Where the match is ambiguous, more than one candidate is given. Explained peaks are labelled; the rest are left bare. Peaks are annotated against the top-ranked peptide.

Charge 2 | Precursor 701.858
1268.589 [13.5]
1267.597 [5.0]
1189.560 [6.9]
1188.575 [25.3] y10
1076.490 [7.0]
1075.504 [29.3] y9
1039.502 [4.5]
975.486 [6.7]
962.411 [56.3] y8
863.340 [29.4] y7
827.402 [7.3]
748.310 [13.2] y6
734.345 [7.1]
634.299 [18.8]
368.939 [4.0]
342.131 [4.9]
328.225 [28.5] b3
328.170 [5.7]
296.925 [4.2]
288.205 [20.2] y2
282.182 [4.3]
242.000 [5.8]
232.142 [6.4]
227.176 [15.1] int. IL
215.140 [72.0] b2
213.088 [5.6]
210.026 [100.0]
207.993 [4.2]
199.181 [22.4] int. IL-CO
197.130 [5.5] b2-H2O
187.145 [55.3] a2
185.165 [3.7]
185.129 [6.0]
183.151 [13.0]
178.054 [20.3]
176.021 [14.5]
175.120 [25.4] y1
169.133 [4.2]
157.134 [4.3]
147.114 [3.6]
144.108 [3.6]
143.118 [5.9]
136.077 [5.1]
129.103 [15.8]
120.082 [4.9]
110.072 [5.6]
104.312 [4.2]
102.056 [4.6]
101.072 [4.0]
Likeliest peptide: TILIVDDDDDLR (confidence 0.70) / TILLVDDDDDLR (confidence 0.25)
These differ only by I and L, which have the same mass.
Observed mass: 1401.701 Da

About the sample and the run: Enzyme used for proteolysis: trypsin. Acquisition instrument: Q Exactive.